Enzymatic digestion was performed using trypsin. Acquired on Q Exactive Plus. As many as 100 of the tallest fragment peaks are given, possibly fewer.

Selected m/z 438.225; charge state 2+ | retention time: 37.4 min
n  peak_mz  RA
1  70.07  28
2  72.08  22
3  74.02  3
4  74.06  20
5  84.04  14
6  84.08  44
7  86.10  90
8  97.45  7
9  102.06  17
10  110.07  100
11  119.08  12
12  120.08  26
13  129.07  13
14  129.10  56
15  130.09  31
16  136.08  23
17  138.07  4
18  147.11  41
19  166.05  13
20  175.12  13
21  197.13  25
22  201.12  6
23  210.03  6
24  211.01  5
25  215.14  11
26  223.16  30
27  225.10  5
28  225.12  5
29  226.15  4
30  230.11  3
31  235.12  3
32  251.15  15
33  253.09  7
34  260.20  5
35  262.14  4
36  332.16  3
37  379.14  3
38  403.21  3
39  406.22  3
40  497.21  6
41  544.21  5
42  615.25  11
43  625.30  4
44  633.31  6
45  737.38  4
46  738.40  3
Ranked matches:
#1 HIKPFSM(ox) - moderate, 75%
Measured neutral mass: 874.435 Da
Labelled peaks:
ion	m/z
imm(P)	70.07
imm(K-NH3)	84.08
imm(L/I)	86.10
y(1)-CH4SO	102.06
imm(H)	110.07
imm(F)	120.08
y(1)	166.05
a(2)	223.16
internal KP	226.15
b(2)	251.15
y(2)	253.09
p-CH4SO++	406.22
y(4)	497.21
y(5)	625.30